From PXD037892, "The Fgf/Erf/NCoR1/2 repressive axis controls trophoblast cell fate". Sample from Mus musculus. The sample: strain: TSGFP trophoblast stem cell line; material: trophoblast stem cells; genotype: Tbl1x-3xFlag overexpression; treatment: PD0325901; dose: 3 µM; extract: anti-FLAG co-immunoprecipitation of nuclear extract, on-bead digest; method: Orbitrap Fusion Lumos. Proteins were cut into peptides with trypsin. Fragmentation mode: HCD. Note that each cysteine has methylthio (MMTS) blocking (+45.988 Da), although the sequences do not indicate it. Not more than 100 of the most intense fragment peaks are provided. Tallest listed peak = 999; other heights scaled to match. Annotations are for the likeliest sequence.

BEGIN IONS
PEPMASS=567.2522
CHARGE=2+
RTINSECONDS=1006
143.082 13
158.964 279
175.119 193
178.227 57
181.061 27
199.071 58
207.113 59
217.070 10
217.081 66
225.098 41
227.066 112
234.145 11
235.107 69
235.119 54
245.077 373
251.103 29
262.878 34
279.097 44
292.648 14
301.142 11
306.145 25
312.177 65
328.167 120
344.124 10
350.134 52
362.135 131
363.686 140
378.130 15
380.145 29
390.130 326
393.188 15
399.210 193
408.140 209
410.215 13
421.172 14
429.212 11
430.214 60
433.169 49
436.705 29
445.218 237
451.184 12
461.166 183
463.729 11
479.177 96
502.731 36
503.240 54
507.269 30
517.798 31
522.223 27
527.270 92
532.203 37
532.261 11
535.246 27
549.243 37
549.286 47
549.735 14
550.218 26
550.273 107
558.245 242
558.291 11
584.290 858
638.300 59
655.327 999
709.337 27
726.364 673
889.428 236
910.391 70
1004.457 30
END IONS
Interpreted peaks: y1 = 175.119, y2 = 312.177, y3 = 399.210, y4 = 527.270, y5 = 584.290, y5++ = 292.648, y6 = 655.327, y6++ = 328.167, y7 = 726.364, y7++ = 363.686, y8 = 889.428, y8++ = 445.218, y9 = 1004.457, y9++ = 502.731, b2 = 245.077, b3 = 408.140, b4 = 479.177, b5 = 550.218, y6-NH3 = 638.300, y7-NH3 = 709.337, y8-NH3++ = 436.705, b2-H2O = 227.066, b3-H2O = 390.130, b4-H2O = 461.166, b5-H2O = 532.203, a2 = 217.081, a3 = 380.145, a4 = 451.184, a5 = 522.223, precursor-H2O++ = 558.245, int. AA = 143.082, int. YA-CO = 207.113, int. SH = 225.098, int. YA = 235.107, int. DY-CO = 251.103, int. DY = 279.097, int. YAA = 306.145, int. DYA = 350.134, int. DYAA = 421.172
Sequence: EDYAAGQSHR, probability 99%
Mods: none
Molecular formula: C46H68N16O18
Theoretical neutral mass: 1132.4897 Da
Mass error: +0.1 ppm
Cleavages seen: 9 of 9
Species: Mus musculus